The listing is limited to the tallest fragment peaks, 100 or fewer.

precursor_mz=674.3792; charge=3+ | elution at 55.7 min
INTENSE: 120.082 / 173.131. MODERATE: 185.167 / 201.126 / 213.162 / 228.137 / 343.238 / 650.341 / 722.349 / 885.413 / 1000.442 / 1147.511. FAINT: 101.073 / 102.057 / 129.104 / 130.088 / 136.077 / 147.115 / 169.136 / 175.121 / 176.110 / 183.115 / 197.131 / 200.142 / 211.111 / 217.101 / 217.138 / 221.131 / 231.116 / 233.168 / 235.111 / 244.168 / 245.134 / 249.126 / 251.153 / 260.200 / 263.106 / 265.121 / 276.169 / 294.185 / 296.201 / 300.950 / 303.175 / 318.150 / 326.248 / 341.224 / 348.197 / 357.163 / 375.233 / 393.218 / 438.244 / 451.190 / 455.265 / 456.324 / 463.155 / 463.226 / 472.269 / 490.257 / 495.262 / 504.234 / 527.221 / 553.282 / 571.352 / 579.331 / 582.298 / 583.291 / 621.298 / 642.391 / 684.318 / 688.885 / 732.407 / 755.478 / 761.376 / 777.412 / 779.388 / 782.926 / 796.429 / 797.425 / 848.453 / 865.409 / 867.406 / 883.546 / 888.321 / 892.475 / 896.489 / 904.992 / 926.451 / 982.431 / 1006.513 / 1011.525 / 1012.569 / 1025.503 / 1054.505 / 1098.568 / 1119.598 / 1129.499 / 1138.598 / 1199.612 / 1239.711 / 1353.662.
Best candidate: LVIMTSHNIEQLADLPVK (90%)
Mods: none; Theoretical neutral mass: 2020.1027 Da; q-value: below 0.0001; Neutral mass: 2020.116 Da; Order not fixed by the main ion series: L1-V2, N8-I9, P16-V17
Peak annotations:
- 147.115: y1
- 343.238: y3
- 456.324: y4
- 571.352: y5
- 642.391: y6
- 755.478: y7
- 1012.569: y9
- 1239.711: y11
- 688.885: y12^2+
- 732.407: y13^2+
- 782.926: y14^2+
- 848.453: y15^2+
- 904.992: y16^2+
- 213.162: b2
- 326.248: b3
- 1138.598: b10
- 129.104: y1-H2O
- 130.088: y1-NH3
- 185.167: a2
- 101.073: Imm-Q
- 102.057: Imm-E
Probable second peptide in the scan: SLFDYTMDDIK (2+, m/z 674.32): b2 201.126, y2 260.200, b3 348.197, b4 463.226, y4 490.257, y5 621.298, y6 722.349, y7 885.413, y8 1000.442, y9 1147.511

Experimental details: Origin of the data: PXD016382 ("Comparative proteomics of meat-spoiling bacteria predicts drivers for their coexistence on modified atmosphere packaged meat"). Sample details: material: bacterial cells; medium: meat simulation medium; time: exponential growth phase. Proteins were digested with trypsin. Instrument: Q Exactive HF-X (fragmentation by HCD).